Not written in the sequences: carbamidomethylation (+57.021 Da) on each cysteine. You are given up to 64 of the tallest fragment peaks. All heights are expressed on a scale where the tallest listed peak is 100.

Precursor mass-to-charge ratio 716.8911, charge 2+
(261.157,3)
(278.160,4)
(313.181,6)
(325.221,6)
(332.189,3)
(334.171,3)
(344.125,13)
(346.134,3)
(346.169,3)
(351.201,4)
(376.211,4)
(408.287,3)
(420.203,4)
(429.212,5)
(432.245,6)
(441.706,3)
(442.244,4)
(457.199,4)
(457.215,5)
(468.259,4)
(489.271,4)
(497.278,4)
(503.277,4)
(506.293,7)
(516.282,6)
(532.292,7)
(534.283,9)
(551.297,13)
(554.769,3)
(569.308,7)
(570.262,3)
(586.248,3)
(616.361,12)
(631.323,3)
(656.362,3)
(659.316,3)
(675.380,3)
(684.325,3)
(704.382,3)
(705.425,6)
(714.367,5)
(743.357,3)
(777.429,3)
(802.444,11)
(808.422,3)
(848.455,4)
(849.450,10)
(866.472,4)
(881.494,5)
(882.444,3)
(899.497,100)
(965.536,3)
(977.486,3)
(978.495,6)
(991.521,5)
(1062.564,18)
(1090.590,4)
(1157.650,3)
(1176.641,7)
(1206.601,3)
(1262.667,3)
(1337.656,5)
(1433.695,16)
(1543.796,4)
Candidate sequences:
1. GLSLYPWIATPSK (0.99)
Monoisotopic mass: 1431.7762 Da
Explained intensity: 47%
Backbone bonds with an ion: 7 of 12
Source protein: 4930432K09Rik protein (Prr27, Q3SYJ2)
Taxon: Mus musculus
Observed mass: 1431.768 Da
Marked peaks: y_3-H2O = 313.181, y_4 = 432.245, int(PWIA) = 468.259, y_5 = 503.277, a_5 = 506.293, b_5-H2O = 516.282, b_5 = 534.283, int(PWIAT) = 569.308, y_6 = 616.361, y_7 = 802.444, y_8-H2O = 881.494, y_8 = 899.497, y_9 = 1062.564, y_10-H2O = 1157.650, y_11 = 1262.667

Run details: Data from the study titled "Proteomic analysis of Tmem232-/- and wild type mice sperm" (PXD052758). Species: Mus musculus. Conditions of this sample: material: sperm from caudal epididymis; time: 8 weeks old; multiplexed genotypes: Tmem232 knockout and wild type. Digested with trypsin. Mass spectrometer: timsTOF Pro. Fragment m/z values are singly charged equivalents where a charge could be assigned, and as recorded otherwise.